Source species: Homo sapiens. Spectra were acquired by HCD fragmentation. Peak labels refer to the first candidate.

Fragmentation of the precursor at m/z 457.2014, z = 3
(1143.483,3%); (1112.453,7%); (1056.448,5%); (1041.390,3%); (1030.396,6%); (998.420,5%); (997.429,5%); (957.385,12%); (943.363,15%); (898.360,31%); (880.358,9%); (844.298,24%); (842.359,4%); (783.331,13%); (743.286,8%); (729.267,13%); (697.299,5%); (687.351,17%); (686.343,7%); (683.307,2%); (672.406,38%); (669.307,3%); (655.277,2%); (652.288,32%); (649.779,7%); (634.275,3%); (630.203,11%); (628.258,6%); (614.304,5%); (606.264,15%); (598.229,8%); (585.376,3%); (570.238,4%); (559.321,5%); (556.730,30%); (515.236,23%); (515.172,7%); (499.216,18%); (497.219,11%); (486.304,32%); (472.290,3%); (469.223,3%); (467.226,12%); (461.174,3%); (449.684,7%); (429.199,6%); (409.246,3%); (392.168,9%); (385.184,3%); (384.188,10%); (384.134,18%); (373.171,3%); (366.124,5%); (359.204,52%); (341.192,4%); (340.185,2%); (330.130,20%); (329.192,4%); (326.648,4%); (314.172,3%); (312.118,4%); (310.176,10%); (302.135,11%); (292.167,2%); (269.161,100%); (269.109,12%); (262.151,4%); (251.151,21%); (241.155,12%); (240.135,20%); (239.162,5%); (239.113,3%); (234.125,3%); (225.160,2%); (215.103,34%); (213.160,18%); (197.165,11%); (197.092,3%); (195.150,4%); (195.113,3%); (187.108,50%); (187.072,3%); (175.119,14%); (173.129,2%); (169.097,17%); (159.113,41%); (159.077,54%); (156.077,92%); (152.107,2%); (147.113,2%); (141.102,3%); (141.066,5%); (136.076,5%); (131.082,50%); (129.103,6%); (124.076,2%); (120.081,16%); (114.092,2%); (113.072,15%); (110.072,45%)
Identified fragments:
mz,ion
156.077,y1 +H
269.161,y2 +L
384.188,y3 +D
652.288,y5 +HM
326.648,y5²⁺
783.331,y6 +M
392.168,y6²⁺
898.360,y7 +D
449.684,y7²⁺
997.429,y8 +V
499.216,y8²⁺
1112.453,y9 +D
556.730,y9²⁺
606.264,y10²⁺ +V
649.779,y11²⁺ +S
159.077,b2 +AS
373.171,b4 +VD
251.151,y2-H2O
497.219,y4-H2O
634.275,y5-H2O
141.066,b2-H2O
240.135,b3-H2O
131.082,a2
159.113,internal-SV-CO
169.097,internal-SV-H2O
187.108,internal-SV
215.103,internal-VD
269.109,internal-MH
302.135,internal-SVD
314.172,internal-VDV
330.130,internal-DVD
384.134,internal-DMH
429.199,internal-VDVD
461.174,internal-DVDM
515.172,internal-DMHM
110.072,immonium H
Shortlist: {"ASVDVDMHMDLH": 0.99}
PTMs: none | Formula: C56H88N16O20S2 | Monoisotopic mass: 1368.5802 Da | Error: +1.6 ppm | Bond coverage: 10 of 11 | Neutral mass: 1368.582 Da | Stretches of unproven order: H8-M9